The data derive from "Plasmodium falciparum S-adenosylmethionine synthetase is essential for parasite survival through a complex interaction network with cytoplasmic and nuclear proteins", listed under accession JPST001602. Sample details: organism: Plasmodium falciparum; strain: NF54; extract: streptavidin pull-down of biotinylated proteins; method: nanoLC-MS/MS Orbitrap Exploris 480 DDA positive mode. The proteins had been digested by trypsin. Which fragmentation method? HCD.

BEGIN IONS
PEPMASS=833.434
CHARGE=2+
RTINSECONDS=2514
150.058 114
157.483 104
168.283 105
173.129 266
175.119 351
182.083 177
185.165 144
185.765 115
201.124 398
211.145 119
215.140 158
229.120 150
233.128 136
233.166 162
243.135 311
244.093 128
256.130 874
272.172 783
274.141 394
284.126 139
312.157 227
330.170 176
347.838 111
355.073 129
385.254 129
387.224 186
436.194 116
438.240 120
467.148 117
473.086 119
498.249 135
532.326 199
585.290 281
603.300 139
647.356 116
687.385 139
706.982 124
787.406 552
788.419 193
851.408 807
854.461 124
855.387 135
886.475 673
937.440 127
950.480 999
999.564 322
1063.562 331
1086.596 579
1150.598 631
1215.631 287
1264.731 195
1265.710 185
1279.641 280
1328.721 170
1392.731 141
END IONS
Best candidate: SSVLESIVGM[+15.9949]DFLPR, 0.99
Elemental formula: C73H120N18O24S | Theoretical neutral mass: 1664.8444 Da | Intensity explained: 74% | Bond coverage: 11 of 14 | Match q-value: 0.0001 | Observed mass: 1664.853 Da | Order not fixed by the main ion series: S1-V3, G9-M10
Fragment assignments: 950.480: y8 | 256.130: b3-H2O | 851.408: y7 | 272.172: y2 | 886.475: y8-CH4SO | 1150.598: y10 | 1086.596: y10-CH4SO | 787.406: y7-CH4SO | 201.124: int(SI) | 274.141: b3 | 175.119: y1 | 1063.562: y9 | 999.564: y9-CH4SO | 243.135: int(LE) | 585.290: b6-H2O | 1279.641: y11 | 173.129: int(SI-CO) | 312.157: int(LES-H2O) | 532.326: y4 | 387.224: b4 | 330.170: int(LES) | 1328.721: y12-CH4SO | 215.140: int(LE-CO) | 1392.731: y12 | 603.300: b6 | 385.254: y3 | 854.461: b9-H2O | 211.145: int(LP) | 647.356: y5